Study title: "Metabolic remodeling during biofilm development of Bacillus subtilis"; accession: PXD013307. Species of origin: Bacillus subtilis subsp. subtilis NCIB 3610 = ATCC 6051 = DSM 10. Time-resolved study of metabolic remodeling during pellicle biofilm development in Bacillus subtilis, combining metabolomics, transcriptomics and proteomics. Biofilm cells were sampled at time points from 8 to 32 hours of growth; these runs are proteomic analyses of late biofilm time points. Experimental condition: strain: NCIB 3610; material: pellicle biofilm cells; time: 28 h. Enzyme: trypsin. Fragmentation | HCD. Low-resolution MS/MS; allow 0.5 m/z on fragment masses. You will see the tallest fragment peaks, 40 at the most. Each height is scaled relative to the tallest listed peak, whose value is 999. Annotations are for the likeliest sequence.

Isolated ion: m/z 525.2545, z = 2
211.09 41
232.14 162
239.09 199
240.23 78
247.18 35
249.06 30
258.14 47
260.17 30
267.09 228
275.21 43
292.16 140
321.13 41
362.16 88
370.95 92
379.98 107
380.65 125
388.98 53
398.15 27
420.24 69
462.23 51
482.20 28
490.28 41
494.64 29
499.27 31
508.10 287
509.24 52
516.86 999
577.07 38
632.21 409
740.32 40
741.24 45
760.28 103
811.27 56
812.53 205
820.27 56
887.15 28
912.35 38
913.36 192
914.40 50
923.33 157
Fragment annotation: 275.21 (y2+), 362.16 (y3+), 740.32 (y6+), 370.95 (y6++), 811.27 (y7+), 912.35 (y8+), 239.09 (b2+), 258.14 (y2-NH3+), 292.16 (b3-H2O+), 211.09 (a2+)
Rank 1: HTAYTNSQK
Confidence in the match: 0.99
Modified residues: none | Precursor mass error: +0.6 ppm | Bonds covered: 5 of 8 | Protein: Glutamate synthase [NADPH] large chain (gltA, P39812) | Residues: 1443-1451 | Organism: Bacillus subtilis | Stretches of unproven order: Y4-N6, Q8-K9